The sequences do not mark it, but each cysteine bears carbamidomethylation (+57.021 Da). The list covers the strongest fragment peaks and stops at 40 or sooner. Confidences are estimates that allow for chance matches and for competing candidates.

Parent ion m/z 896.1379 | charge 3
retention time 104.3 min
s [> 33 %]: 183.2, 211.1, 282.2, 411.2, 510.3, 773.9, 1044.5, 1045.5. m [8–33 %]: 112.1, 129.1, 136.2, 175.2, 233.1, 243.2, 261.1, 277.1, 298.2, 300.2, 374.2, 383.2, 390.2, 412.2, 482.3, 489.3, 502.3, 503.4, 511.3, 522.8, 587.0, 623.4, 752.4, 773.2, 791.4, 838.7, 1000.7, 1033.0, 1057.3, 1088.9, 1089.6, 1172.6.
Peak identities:
- 175.2: y1+
- 791.4: y7+
- 1044.5: y10+
- 522.8: y10++
- 1172.6: y11+
- 587.0: y11++
- 773.9: y14++
- 1088.9: y19++
- 211.1: b2+
- 282.2: b3+
- 411.2: b4+
- 510.3: b5+
- 623.4: b6+
- 752.4: b7+
- 112.1: a1+
- 183.2: a2+
- 383.2: a4+
- 482.3: a5+
- 136.2: immonium Y
- 412.2: b4+ 13C
- 511.3: b5+ 13C
- 1045.5: y10+ 13C
Proposed peptides:
#1 (+26)-LAAEVLEM(ox)IEPYIKPGVTTGELDR | tentative
Precursor neutral mass: 2685.392 Da

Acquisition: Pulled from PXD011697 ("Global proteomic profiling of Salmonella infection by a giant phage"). In terms of species, the sample is from Salmonella phage SPN3US. The sample: material: cells; medium: M9CA medium with glucose. Digestion was done with trypsin. Instrument = Orbitrap Fusion Lumos. Fragment tolerance: 0.5 m/z.